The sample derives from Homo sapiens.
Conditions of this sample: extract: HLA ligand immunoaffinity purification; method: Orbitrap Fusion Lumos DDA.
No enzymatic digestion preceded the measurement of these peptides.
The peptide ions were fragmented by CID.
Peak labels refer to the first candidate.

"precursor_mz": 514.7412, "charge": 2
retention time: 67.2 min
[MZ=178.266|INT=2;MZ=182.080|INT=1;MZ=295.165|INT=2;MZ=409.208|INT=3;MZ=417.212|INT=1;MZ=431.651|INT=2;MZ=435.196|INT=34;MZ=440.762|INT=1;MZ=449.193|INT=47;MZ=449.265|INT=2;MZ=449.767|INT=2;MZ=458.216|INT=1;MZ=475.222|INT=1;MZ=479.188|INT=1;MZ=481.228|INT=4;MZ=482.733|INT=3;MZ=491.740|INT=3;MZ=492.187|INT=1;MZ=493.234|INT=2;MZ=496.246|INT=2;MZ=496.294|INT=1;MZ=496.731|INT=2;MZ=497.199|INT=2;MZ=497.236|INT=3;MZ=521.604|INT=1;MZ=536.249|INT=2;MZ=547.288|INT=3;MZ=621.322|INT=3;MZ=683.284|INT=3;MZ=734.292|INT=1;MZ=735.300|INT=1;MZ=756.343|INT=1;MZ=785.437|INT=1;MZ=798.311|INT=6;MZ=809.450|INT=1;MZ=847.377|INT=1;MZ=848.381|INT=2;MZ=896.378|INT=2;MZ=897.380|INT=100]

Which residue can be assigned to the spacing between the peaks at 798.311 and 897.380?
Subtraction gives 99.069, which matches the residue mass of valine (V) (99.068).

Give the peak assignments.
493.234 y4 | 536.249 b5 | 683.284 b6 | 798.311 b7 | 897.380 b8 | 475.222 y4-H2O

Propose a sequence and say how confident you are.
YPAGFM[+15.9949]DVI
Estimated probability: 98%

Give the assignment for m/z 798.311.
m/z 798.311, ion b7, the first 7 residues (YPAGFMD), charge 1+.

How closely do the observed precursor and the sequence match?
The error is -0.6 ppm relative to the theoretical m/z of 514.7415.

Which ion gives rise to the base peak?
m/z 897.380 is due to b8, that is, the first 8 residues (YPAGFMDV), charge 1+.